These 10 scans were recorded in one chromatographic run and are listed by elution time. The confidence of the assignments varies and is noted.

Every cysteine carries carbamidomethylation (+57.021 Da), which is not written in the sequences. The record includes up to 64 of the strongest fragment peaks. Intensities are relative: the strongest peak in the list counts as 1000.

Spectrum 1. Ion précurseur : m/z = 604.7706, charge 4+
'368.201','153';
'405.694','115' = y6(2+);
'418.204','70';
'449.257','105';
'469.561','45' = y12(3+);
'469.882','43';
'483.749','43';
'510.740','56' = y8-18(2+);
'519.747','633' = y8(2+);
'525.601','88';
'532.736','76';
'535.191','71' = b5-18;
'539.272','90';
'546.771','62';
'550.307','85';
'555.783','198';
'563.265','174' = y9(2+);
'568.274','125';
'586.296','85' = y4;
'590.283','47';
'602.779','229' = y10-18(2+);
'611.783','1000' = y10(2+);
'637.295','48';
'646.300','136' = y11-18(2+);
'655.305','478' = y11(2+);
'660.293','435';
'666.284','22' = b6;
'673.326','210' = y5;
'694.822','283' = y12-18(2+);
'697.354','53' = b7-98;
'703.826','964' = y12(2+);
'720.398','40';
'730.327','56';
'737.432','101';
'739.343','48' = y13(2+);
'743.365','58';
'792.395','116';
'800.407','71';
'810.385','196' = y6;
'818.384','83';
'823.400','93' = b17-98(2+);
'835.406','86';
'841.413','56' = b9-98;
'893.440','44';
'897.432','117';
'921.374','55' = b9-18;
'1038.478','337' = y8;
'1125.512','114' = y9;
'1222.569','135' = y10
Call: AQS[Phospho]VSLEGSAPSPSPMHSHHHR
How sure: moderate
Alternatives: AQSVS[Phospho]LEGSAPSPSPMHSHHHR (very weak)
The peaks do not settle the modification site.
Protein match: RAS guanyl-releasing protein 2 (RASGRP2, Q7LDG7)
Protein's organism: Homo sapiens

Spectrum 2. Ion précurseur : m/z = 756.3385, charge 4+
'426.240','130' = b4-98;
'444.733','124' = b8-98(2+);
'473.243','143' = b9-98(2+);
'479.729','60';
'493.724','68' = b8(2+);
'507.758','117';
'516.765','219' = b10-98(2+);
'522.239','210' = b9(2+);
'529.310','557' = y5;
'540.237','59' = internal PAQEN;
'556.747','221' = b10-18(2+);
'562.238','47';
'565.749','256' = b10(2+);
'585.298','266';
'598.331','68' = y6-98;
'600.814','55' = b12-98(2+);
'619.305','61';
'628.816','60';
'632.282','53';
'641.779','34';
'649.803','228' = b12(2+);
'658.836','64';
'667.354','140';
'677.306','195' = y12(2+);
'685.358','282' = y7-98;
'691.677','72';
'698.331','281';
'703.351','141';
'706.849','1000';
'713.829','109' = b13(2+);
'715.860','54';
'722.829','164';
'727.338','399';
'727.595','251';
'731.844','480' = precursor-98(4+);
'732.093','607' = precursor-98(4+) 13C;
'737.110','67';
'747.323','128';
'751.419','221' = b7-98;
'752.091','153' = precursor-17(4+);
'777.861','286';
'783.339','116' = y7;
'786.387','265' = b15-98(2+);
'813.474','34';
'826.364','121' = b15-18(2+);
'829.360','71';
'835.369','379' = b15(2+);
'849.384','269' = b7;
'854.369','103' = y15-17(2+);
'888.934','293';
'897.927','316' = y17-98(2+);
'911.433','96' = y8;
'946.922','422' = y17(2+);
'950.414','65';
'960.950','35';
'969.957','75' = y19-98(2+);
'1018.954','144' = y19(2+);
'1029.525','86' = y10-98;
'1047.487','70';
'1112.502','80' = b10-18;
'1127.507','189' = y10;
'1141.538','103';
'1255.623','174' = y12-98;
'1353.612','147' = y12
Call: RSS[Phospho]LPLDHGSPAQENPESEKSS[Phospho]PAVSR
How sure: weak
Alternatives: RS[Phospho]SLPLDHGSPAQENPESEKSS[Phospho]PAVSR (very weak); RSS[Phospho]LPLDHGSPAQENPESEKS[Phospho]SPAVSR (very weak)
The peaks do not settle the modification site.
Protein match: DENN domain-containing protein 4C (DENND4C, Q5VZ89)
Protein's organism: Homo sapiens

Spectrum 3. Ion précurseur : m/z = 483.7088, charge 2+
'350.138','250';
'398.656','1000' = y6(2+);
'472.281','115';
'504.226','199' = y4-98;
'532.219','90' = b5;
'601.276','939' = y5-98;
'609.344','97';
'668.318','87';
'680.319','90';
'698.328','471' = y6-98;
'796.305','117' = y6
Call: GLPPS[Phospho]MER
How sure: strong
Formula: C37H64N11O15PS
Protein match: RNA-binding motif protein, X chromosome (RBMX, P38159)
Protein's organism: Homo sapiens
Residues the ladder does not order: G1-L2, P3-S5, M6-R8

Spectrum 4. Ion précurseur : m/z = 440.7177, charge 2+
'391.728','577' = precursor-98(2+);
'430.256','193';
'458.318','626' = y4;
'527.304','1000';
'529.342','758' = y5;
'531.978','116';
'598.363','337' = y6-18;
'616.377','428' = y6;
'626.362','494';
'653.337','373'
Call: S[Phospho]PSAGILR
How sure: strong
Formula: C34H62N11O14P
Protein match: Cell division cycle-associated protein 3 (CDCA3, Q99618)
Protein's organism: Homo sapiens
Residues the ladder does not order: S1-P2, G5-R8

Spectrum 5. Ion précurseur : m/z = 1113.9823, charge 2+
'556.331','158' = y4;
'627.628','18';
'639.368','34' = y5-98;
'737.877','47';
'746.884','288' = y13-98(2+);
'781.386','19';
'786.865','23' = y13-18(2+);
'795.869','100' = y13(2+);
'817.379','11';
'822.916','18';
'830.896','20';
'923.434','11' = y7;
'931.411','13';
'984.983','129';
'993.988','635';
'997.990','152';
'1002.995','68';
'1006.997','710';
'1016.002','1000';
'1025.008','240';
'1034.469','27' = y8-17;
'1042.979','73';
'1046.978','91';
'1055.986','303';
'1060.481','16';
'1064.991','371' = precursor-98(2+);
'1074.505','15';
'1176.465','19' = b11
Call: [Gln->pyro-Glu]-QGSITS[Phospho]PQANEQSVT[Phospho]PQRR
How sure: moderate
Alternatives: [Gln->pyro-Glu]-QGS[Phospho]ITSPQANEQSVT[Phospho]PQRR (very weak)
The peaks do not settle the modification site.

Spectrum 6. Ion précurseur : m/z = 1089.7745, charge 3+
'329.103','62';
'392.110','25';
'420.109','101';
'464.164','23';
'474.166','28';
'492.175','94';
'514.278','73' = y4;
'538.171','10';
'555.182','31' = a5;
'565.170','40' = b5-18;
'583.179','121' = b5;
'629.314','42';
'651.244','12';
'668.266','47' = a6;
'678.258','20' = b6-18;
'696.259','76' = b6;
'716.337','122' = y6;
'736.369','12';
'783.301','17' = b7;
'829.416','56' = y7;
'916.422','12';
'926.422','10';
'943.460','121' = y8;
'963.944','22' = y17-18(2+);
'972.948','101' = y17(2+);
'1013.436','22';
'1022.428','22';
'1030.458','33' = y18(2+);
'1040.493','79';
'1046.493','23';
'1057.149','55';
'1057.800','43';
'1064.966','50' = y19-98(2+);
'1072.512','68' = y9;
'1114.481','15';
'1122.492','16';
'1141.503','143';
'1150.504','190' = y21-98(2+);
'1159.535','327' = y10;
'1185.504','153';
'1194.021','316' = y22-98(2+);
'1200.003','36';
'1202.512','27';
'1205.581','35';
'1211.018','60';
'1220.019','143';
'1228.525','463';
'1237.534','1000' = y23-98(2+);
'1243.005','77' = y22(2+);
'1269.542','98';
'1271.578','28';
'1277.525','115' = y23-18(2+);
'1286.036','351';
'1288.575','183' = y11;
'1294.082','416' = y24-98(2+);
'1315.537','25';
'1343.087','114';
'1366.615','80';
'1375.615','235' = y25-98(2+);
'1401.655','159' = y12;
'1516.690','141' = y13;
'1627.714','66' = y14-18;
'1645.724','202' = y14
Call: DSGCYISSGNS[Phospho]DNGKEDLESENLSDMVHK
How sure: strong
Formula: C127H200N37O58PS2
Protein match: SAM domain-containing protein SAMSN-1 (SAMSN1, Q9NSI8)
Protein's organism: Homo sapiens
Residues the ladder does not order: D1-Y5, S8-S11, N13-K15, S24-D25, M26-K29

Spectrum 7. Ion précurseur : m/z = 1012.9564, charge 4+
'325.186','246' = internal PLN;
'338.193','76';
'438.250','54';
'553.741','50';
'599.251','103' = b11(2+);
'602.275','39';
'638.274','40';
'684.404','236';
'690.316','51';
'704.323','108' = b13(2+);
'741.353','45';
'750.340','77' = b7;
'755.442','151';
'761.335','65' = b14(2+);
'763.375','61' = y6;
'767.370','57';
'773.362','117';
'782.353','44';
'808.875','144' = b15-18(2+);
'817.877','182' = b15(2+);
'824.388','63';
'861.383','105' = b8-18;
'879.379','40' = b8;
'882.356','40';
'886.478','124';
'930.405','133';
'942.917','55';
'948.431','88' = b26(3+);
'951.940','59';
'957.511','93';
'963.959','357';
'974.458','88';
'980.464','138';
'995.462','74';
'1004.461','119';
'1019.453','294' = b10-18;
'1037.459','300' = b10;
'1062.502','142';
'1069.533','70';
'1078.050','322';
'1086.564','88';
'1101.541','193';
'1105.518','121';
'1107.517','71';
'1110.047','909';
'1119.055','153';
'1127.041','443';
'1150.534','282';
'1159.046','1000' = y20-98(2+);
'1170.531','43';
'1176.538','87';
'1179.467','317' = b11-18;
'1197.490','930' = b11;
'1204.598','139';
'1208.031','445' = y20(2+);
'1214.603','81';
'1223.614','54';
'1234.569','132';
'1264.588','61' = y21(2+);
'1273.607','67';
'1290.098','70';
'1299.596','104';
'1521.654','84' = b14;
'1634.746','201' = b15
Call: EGPTDHLESACPLNLPLQNNHTAADM[Oxidation]YLS[Phospho]PVRS[Phospho]PK
How sure: weak
Alternatives: EGPTDHLESACPLNLPLQNNHT[Phospho]AADM[Oxidation]YLSPVRS[Phospho]PK (very weak); EGPTDHLESACPLNLPLQNNHTAADM[Oxidation]Y[Phospho]LSPVRS[Phospho]PK (very weak); EGPTDHLESACPLNLPLQNNHT[Phospho]AADM[Oxidation]YLS[Phospho]PVRSPK (very weak)
The peaks do not settle the modification site.
Protein match: Retinoblastoma-associated protein (RB1, P06400)
Protein's organism: Homo sapiens

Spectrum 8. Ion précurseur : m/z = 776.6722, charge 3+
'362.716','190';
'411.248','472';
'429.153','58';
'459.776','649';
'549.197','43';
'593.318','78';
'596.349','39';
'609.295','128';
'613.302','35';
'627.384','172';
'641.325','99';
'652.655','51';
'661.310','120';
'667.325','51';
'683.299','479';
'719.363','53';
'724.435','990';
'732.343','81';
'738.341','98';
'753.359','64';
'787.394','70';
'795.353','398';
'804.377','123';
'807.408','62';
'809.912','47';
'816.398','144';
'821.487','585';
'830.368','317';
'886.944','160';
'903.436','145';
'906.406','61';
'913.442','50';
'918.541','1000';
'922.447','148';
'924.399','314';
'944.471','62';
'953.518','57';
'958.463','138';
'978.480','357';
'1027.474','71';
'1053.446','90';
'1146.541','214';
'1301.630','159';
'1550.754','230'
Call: not identified

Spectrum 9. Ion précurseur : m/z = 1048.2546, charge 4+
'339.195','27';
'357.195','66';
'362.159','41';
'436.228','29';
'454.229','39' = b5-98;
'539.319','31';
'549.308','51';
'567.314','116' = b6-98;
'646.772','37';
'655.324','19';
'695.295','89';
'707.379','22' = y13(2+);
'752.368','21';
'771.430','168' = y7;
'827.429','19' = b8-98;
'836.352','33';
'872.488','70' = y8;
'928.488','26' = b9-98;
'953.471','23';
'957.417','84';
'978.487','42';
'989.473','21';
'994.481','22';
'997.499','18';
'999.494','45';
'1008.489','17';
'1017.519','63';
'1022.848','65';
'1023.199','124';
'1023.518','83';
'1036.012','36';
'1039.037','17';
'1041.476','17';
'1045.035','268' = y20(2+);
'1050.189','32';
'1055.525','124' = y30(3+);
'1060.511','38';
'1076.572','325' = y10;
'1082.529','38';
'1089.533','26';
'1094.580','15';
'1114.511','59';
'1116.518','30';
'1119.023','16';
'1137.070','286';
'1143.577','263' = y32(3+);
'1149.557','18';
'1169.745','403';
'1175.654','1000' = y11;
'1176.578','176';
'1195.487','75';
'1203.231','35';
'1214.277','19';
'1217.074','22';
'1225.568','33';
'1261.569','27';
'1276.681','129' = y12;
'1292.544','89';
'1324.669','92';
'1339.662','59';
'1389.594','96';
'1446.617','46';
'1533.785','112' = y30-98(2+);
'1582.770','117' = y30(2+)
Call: TVSS[Phospho]PIPYTPS[Phospho]PSSSRPISPGLSYASHTVGFTPPTSLTR
How sure: weak
Alternatives: TVS[Phospho]SPIPYTPS[Phospho]PSSSRPISPGLSYASHTVGFTPPTSLTR (very weak); T[Phospho]VSSPIPYTPS[Phospho]PSSSRPISPGLSYASHTVGFTPPTSLTR (very weak); TVSSPIPYT[Phospho]PS[Phospho]PSSSRPISPGLSYASHTVGFTPPTSLTR (very weak)
The peaks do not settle the modification site.

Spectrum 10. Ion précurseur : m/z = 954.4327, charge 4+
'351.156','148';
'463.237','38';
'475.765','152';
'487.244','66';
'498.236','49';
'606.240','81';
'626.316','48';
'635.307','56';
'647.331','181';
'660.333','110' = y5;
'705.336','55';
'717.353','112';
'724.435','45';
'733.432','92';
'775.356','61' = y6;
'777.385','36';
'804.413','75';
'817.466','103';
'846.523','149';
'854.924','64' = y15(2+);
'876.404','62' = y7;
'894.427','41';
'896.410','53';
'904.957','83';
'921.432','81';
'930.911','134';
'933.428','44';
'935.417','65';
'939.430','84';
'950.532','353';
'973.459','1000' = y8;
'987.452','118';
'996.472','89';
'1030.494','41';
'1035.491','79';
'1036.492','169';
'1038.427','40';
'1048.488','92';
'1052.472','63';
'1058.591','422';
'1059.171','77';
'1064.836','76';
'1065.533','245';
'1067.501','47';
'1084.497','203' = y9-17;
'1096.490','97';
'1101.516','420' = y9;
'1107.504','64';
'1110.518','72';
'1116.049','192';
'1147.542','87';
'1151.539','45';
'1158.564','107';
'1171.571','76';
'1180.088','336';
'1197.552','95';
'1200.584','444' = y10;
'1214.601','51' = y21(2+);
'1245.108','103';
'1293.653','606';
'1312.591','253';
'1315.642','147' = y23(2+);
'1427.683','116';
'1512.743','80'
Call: SSGFFS[Phospho]SFEESDIENHLISGHNIVQPTDIEENR
How sure: very weak
Alternatives: S[Phospho]SGFFSSFEESDIENHLISGHNIVQPTDIEENR (very weak); SSGFFSS[Phospho]FEESDIENHLISGHNIVQPTDIEENR (very weak); SS[Phospho]GFFSSFEESDIENHLISGHNIVQPTDIEENR (very weak)
The peaks do not settle the modification site.
Protein match: TBC1 domain family member 1 (TBC1D1, Q86TI0)
Protein's organism: Homo sapiens

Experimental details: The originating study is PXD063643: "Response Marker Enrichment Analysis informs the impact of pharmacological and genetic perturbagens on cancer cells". Derived from Homo sapiens. Sample details: strain: P31/FUJ; material: acute myeloid leukaemia cell line cells; health: acute myeloid leukaemia; treatment: cytarabine; dose: 2 µM; time: 24 h; extract: phosphopeptide enrichment (TiO2). Proteolytic enzyme: trypsin. Recorded on Q Exactive.